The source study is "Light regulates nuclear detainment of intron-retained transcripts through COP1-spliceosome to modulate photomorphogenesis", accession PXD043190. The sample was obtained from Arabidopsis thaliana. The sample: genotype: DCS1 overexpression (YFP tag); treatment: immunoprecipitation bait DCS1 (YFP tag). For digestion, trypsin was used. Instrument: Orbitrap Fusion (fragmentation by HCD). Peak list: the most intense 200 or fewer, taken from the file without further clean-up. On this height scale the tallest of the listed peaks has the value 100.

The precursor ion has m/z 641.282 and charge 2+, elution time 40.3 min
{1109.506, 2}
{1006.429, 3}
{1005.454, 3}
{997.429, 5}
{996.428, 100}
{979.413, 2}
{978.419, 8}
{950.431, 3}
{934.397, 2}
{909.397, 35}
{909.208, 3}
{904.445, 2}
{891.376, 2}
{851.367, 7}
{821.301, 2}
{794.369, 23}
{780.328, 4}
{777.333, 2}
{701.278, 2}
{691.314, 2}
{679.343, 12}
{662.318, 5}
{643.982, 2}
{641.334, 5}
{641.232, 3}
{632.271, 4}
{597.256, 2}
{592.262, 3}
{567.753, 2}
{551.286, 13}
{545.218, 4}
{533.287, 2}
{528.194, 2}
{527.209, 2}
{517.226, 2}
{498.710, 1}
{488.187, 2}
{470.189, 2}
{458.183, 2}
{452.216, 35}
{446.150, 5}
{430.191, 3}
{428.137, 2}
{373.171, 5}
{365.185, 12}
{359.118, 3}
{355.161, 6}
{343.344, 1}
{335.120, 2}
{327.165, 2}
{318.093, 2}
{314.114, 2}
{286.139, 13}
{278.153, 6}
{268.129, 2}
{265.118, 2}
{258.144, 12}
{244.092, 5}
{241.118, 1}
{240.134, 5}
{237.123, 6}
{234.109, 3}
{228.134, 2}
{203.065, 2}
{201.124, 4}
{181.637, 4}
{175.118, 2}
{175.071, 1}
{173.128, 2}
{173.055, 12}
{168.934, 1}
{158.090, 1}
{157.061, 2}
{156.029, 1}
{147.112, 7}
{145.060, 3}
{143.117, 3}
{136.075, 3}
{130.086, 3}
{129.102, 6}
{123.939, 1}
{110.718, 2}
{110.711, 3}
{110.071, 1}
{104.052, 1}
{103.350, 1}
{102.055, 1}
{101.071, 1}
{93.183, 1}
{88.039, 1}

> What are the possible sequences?
DGLSDDQVSSMK
Certainty: 0.99

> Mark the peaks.
| m/z | ion |
|---|---|
| 996.43 | y9 |
| 909.40 | y8 |
| 452.22 | y4 |
| 794.37 | y7 |
| 286.14 | b3 |
| 551.29 | y5 |
| 679.34 | y6 |
| 365.19 | y3 |
| 258.14 | a3 |
| 173.06 | b2 |
| 978.42 | y9-18 |
| 147.11 | y1 |
| 278.15 | y2 |
| 129.10 | y1-18 |
| 355.16 | b4-18 |
| 662.32 | y6-17 |
| 997.43 | y9 iso1 |
| 446.15 | int SDDQ |
| 373.17 | b4 |
| 244.09 | int DQ |
| 201.12 | int LS |
| 359.12 | int DDQ |
| 130.09 | y1-17 |
| 145.06 | a2 |
| 430.19 | int DQVS |
| 228.13 | int QV |
| 318.09 | int SDD |
| 203.07 | int SD |
| 268.13 | b3-18 |
| 157.06 | int SS-18 |
| 1109.51 | y10 |
| 173.13 | int LS-28 |
| 470.19 | b5-18 |
| 891.38 | y8-18 |
| 175.07 | int SS |
| 104.05 | M immonium |
| 88.04 | a1 |
| 101.07 | Q immonium |

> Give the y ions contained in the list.
y1, y2, y3, y4, y5, y6, y7, y8, y9 and y10.

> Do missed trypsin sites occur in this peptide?
No missed cleavages.